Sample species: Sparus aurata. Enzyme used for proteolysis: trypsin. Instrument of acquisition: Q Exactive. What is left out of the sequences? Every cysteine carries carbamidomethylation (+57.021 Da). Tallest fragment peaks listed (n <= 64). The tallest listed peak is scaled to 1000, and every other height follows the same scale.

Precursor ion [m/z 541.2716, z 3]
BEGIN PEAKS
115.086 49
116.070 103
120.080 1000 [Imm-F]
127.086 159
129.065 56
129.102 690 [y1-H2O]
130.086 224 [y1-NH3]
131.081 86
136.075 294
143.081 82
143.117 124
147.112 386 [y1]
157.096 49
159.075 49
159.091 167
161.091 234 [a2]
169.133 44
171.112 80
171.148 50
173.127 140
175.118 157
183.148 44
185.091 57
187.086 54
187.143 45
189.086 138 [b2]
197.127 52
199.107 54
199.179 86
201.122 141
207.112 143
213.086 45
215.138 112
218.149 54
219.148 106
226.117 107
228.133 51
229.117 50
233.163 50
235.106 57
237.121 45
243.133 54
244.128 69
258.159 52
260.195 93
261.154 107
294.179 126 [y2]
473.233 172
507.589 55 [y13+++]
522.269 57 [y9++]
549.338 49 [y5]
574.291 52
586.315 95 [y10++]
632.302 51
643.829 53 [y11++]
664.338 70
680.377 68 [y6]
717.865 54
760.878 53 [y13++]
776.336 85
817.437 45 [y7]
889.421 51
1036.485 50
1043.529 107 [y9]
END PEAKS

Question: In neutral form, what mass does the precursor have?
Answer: Taking the proton mass 1.00728 off the m/z and then multiplying by 3 gives 1620.793 Da.

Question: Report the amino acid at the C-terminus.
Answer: The residue is lysine (K).

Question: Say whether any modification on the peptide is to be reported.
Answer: No modifications to list.

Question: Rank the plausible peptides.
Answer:
#1 TSFDKPEHMAALFK	0.99